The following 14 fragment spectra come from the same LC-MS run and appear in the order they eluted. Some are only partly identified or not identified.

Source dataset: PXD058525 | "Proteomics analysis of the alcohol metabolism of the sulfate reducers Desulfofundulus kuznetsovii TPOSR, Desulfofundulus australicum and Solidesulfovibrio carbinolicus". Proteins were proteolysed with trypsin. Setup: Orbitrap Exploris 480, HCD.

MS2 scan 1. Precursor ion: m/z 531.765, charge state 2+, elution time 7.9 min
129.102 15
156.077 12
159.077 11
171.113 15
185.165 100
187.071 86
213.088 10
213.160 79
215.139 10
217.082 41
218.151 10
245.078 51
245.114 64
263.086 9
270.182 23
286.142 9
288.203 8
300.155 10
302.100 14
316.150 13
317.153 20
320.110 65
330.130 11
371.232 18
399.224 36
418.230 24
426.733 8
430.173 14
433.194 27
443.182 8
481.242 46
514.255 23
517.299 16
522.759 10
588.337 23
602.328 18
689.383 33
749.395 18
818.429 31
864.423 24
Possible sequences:
1. TPDFSDRPK, high
Identified fragments:
y1-H2O 129.102
a2 171.113
a3 286.142
y8++ 481.242
prec-H2O++ 522.759
y5 602.328
y6 749.395
y7 864.423

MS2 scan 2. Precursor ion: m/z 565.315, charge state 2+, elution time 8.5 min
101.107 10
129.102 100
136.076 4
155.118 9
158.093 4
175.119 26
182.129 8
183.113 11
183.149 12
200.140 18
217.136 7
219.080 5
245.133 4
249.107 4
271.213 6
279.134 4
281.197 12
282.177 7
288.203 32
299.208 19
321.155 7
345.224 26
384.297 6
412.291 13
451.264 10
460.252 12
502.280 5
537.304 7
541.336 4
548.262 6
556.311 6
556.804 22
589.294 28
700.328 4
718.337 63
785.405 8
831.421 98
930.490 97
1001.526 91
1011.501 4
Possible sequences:
1. KAVLEEDAVR, very high
Identified fragments:
a1 101.107
y1-NH3 158.093
y1 175.119
b2-H2O 182.129
b2-NH3 183.113
b2 200.140
a3 271.213
b3-H2O 281.197
b3 299.208
y3 345.224
a4 384.297
b4 412.291
y4 460.252
b5 541.336
prec-H2O++ 556.311
prec-NH3++ 556.804
y5 589.294
y6-H2O 700.328
y6 718.337
b7 785.405
y7 831.421
y8 930.490
y9 1001.526

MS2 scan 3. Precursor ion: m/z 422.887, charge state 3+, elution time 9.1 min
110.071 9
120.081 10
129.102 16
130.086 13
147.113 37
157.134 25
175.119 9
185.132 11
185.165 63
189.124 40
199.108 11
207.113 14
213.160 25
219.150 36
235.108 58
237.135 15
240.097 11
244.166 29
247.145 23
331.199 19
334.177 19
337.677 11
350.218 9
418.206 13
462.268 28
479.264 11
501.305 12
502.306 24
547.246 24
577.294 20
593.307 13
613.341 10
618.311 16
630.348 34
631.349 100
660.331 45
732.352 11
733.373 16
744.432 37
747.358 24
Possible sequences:
1. HVLENPDSISR, high
Identified fragments:
H immonium 110.071
y1 175.119
b2 237.135
y6++ 337.677
b3 350.218
y4 462.268
b4 479.264
y5 577.294
b5 593.307

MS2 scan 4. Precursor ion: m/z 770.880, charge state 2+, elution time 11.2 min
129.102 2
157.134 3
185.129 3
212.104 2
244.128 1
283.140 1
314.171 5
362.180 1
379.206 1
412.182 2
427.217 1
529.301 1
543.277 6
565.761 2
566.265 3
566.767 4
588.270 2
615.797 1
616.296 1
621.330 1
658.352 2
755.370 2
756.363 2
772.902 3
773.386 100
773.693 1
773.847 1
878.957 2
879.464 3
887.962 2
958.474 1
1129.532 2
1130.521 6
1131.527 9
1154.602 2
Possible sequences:
1. AIEVPEEDEEKPR, high
Identified fragments:
a2 157.134
b2 185.129
b3 314.171
b6-H2O 621.330
y5 658.352
y6-H2O 755.370
y6 773.386

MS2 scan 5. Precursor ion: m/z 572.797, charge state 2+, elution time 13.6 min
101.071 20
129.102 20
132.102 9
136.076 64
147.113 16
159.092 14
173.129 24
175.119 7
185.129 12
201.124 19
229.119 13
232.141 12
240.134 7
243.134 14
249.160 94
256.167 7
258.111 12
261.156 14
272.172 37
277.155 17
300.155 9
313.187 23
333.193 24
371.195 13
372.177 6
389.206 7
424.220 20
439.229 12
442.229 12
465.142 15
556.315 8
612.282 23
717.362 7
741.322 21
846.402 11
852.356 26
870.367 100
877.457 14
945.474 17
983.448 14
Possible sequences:
1. TVVEEVTDPR, high
Identified fragments:
a2 173.129
y1 175.119
b2 201.124
y2 272.172

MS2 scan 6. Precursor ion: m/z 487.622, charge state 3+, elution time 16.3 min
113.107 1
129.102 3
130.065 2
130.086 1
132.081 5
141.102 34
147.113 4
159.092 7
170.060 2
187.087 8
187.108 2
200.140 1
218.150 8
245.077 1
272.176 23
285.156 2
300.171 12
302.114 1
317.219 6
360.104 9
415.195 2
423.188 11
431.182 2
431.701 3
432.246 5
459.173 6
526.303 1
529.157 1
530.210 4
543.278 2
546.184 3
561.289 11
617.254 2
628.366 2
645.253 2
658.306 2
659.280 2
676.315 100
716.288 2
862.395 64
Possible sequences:
1. KPGSVGPPIPGVEVK, low
Identified fragments:
y1-H2O 129.102
y1-NH3 130.086
y1 147.113
b6 526.303
y6 628.366

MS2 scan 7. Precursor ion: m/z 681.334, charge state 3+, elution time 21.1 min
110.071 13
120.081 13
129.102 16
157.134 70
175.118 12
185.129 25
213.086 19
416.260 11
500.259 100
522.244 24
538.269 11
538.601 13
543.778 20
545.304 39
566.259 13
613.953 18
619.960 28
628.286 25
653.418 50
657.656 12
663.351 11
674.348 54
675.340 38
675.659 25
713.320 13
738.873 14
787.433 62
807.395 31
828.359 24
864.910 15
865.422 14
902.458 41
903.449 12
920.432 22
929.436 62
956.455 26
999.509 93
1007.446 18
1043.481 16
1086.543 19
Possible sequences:
1. AIEDHFDKSPDLEEQLR, very high
Identified fragments:
H immonium 110.071
F immonium 120.081
a2 157.134
y1 175.118
b2 185.129
int. PD 213.086
y3 416.260
y8++ 500.259
b9++ 522.244
y9++ 543.778
y4 545.304
b5 566.259
y15+++ 619.960
b11++ 628.286
y16+++ 657.656
y5 674.348
prec-H2O+++ 675.340
prec-NH3+++ 675.659
b6 713.320
y12++ 738.873
y6 787.433
y13++ 807.395
b7 828.359
y14++ 864.910
y7 902.458
y15-H2O++ 920.432
y15++ 929.436
b8 956.455
y8 999.509
b9 1043.481
y9 1086.543

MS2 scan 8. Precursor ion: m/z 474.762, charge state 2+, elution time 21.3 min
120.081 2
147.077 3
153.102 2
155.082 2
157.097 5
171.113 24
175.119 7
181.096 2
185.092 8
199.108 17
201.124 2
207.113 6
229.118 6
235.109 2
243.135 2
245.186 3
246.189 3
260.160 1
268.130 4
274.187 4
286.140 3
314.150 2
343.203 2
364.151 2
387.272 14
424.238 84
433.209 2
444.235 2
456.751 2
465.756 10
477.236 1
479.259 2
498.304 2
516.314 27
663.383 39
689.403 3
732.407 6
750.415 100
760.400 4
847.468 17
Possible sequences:
1. TPSFELVR, very high
Identified fragments:
F immonium 120.081
int. PS-CO 157.097
a2 171.113
y1 175.119
b2-H2O 181.096
int. PS 185.092
b2 199.108
int. SF-CO 207.113
int. SF 235.109
int. EL 243.135
b3-H2O 268.130
y2 274.187
b3 286.140
int. SFE 364.151
y3 387.272
y7++ 424.238
b4 433.209
prec-H2O++ 465.756
int. SFEL 477.236
y4-H2O 498.304
y4 516.314
y5 663.383
y6-H2O 732.407
y6 750.415
y7 847.468

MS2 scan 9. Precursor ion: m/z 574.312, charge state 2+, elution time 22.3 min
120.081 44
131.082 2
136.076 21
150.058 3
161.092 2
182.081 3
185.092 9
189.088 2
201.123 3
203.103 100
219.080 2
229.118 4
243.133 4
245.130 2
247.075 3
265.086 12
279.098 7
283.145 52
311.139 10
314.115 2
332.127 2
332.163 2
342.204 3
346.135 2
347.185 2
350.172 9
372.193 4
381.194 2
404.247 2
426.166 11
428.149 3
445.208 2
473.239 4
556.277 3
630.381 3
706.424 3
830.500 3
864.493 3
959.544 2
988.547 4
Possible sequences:
1. TSESILEQIK, high
Identified fragments:
a2 161.092
b2 189.088
y5 630.381
y7 830.500
y8 959.544

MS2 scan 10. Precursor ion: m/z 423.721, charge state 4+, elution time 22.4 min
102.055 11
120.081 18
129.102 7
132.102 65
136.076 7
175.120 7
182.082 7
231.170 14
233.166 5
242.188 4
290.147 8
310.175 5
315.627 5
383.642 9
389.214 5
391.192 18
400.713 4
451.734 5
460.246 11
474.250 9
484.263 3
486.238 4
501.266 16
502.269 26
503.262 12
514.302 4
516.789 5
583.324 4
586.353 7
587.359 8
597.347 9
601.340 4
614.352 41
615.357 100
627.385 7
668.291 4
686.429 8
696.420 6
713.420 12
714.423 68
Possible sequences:
1. KDGKEELFLENVDR, high
Identified fragments:
E immonium 102.055
F immonium 120.081
y1 175.120
y2 290.147
y3 389.214
b7++ 400.713
b8++ 474.250
y4-NH3 486.238
y4 503.262

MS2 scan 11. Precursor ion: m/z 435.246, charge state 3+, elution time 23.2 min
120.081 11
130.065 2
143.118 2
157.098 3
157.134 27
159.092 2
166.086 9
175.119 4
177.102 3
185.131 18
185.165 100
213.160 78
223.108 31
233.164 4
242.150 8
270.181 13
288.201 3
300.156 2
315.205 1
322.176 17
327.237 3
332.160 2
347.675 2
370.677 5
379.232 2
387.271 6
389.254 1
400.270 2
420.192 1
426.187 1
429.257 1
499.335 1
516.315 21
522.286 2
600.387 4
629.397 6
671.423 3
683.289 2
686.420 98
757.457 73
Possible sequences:
1. FLADWATVPRK, high
Identified fragments:
F immonium 120.081
W immonium 159.092
a2 233.164
y3 400.270
y7++ 429.257
y4 499.335
y9++ 522.286
y5 600.387
y6 671.423

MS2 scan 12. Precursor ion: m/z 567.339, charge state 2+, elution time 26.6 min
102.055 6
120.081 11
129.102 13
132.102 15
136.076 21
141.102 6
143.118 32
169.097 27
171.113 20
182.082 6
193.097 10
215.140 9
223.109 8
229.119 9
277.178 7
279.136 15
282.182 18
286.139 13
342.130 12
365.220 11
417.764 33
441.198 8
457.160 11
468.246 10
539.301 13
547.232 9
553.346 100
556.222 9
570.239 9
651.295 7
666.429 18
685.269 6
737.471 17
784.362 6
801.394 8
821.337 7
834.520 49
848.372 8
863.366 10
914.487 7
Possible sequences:
1. ADLPALPPAIR, high
Identified fragments:
y5++ 277.178
int. LPA 282.182
y8++ 417.764
b5 468.246
y5 553.346
y6 666.429
y7 737.471
y8 834.520

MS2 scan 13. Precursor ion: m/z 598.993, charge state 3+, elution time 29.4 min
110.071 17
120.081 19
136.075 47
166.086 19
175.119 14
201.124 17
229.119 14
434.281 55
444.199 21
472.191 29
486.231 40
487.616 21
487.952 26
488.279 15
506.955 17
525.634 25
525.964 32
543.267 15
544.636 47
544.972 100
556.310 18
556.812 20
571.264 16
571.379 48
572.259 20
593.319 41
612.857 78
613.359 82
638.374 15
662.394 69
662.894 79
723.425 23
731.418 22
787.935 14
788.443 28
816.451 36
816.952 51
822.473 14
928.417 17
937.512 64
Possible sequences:
1. YGGGHVIEDLVAGRPVR, high
Identified fragments:
H immonium 110.071
Y immonium 136.075
y1 175.119
y8++ 434.281
a5 444.199
b5 472.191
a6 543.267
y16+++ 544.636
y10++ 556.310
y10++ iso1 556.812
b6 571.264
prec-NH3+++ 593.319
y11++ 612.857
y11++ iso1 613.359
y6-NH3 638.374
y12++ 662.394
y12++ iso1 662.894
y15++ 787.935
y16++ 816.451
y16++ iso1 816.952
b9 928.417

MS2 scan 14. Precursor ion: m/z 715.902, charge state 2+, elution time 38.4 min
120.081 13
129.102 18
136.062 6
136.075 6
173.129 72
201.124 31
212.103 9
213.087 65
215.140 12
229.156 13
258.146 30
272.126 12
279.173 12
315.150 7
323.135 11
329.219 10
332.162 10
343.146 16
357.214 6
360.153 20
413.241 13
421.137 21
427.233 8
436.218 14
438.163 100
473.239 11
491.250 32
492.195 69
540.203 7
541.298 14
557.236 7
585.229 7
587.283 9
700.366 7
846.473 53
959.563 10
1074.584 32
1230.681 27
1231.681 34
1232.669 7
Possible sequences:
1. SIGVDLPNFVELK, high
Identified fragments:
F immonium 120.081
y1-H2O 129.102
a2 173.129
b2 201.124
b3 258.146
int. GVD 272.126
a4 329.219
b4 357.214
int. PNFVE 587.283
int. PNFVEL 700.366
y7 846.473
y8 959.563
y9 1074.584
y11 1230.681
y11 iso1 1231.681